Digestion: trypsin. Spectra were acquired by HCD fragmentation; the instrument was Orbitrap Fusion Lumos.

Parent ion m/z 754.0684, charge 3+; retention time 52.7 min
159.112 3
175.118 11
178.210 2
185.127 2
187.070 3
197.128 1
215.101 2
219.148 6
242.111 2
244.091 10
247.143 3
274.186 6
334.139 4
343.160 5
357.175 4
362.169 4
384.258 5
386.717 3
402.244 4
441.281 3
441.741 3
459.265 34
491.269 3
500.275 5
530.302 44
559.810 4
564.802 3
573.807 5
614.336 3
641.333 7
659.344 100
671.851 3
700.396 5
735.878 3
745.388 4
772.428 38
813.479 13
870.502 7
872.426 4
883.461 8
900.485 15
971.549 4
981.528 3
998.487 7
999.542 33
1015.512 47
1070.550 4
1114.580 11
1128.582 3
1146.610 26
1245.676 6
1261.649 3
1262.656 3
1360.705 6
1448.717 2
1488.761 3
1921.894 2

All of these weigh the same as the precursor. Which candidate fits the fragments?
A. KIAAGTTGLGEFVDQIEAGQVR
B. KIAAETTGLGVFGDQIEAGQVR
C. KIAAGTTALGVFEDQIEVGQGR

Which one? A, KIAAGTTGLGEFVDQIEAGQVR.

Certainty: 99%
Peak identities: y1 175.118; internal-IA 185.127; internal-GE 187.070; internal-VD 215.101; internal-FV-CO 219.148; internal-DQ 244.091; internal-FV 247.143; y2 274.186; internal-GEF 334.139; internal-VDQ 343.160; internal-DQI 357.175; internal-FVD 362.169; b4 384.258; y7++ 386.717; y3 402.244; b5 441.281; y8-H2O++ 441.741; y4 459.265; b11-H2O++ 491.269; b11++ 500.275; y5 530.302; b12-H2O++ 564.802; b12++ 573.807; b13-H2O++ 614.336; y6-H2O 641.333; y6 659.344; b14-H2O++ 671.851; b8 700.396; b15-H2O++ 735.878; y7 772.428; b9 813.479; b10 870.502; y8-NH3 883.461; y8 900.485; a11 971.549; b11-H2O 981.528; y9-NH3 998.487; b11 999.542; y9 1015.512; y10 1114.580; b12 1146.610; b13 1245.676; y11 1261.649; y11 M+1 1262.656; b14 1360.705; b15 1488.761